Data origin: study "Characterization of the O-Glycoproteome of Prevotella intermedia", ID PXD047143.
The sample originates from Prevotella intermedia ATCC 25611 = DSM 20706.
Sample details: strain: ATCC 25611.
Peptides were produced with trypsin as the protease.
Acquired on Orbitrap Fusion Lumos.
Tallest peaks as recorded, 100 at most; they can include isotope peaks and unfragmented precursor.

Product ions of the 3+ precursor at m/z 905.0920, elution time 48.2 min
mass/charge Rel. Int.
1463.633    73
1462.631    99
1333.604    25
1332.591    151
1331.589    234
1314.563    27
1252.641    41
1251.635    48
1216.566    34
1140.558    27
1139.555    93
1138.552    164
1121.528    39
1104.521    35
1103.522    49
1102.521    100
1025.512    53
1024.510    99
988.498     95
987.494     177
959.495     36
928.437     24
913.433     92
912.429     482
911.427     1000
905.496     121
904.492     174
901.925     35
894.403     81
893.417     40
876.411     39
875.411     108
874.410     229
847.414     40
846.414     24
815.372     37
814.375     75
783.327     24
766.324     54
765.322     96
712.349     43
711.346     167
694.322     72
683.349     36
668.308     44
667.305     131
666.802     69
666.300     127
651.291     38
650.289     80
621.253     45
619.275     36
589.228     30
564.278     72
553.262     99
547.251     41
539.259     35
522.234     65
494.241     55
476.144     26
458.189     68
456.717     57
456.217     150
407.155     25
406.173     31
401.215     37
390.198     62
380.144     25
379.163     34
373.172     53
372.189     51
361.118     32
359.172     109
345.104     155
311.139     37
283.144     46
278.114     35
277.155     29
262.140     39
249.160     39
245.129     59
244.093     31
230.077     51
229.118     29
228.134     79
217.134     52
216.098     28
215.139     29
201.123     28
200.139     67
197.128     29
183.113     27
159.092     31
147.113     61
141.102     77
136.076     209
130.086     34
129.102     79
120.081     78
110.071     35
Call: K[+57.0215]SQYFYIDNDMINIPFNYQDK 0.65; or [+57.0215]-KSQYFYIDNDMINIPFNYQDK 0.20
Too few site-determining ions to place the modification firmly.
Neutral mass: 2712.254 Da
Assigned peaks, assuming the first: y1 (147.113), y2 (262.140), y3 (390.198), y4 (553.262), y5 (667.305), y6 (814.375), y7 (911.427), y7²⁺ (456.217), y8 (1024.510), y9 (1138.552), y10 (1251.635), b3 (401.215), b4 (564.278), b5 (711.346), b6 (874.410), b7 (987.494), b8 (1102.521), b9 (1216.566), b10 (1331.589), b10²⁺ (666.300), b11 (1462.631), b14²⁺ (901.925), y1-H2O (129.102), y1-NH3 (130.086), y3-H2O (372.189), y3-NH3 (373.172), y7-H2O (893.417), y7-NH3 (894.403), y9-NH3 (1121.528), b4-NH3 (547.251), b5-NH3 (694.322), b10-NH3 (1314.563), a5 (683.349), a6 (846.414), a7 (959.495), int IN-CO (200.139), int ID-CO (201.123), int SQ (216.098), int PF-CO (217.134), int IN (228.134), int ID (229.118), int DN (230.077), int QD (244.093), int PF (245.129), int YI-CO (249.160), int YI (277.155), int NY (278.114), int YF-CO (283.144), int YF (311.139), int DND (345.104), int MIN (359.172), int NDM (361.118), int SQY (379.163), int NYQ (406.173), int YQD (407.155), int IDND (458.189), int DNDM (476.144), int PFNY (522.234), int PFNYQ (650.289), int PFNYQD (765.322), immonium F (120.081), immonium Y (136.076), y7²⁺ M+1 (456.717), int PFNYQ M+1 (651.291), b10²⁺ M+1 (666.802), y5 M+1 (668.308), b5 M+1 (712.349), int PFNYQD M+1 (766.324), y6 M+1 (815.372), b6 M+1 (875.411), b6 M+2 (876.411), y7 M+1 (912.429), y7 M+2 (913.433), b7 M+1 (988.498), y8 M+1 (1025.512), b8 M+1 (1103.522), b8 M+2 (1104.521), y9 M+1 (1139.555), y9 M+2 (1140.558), y10 M+1 (1252.641), b10 M+1 (1332.591), b10 M+2 (1333.604), b11 M+1 (1463.633)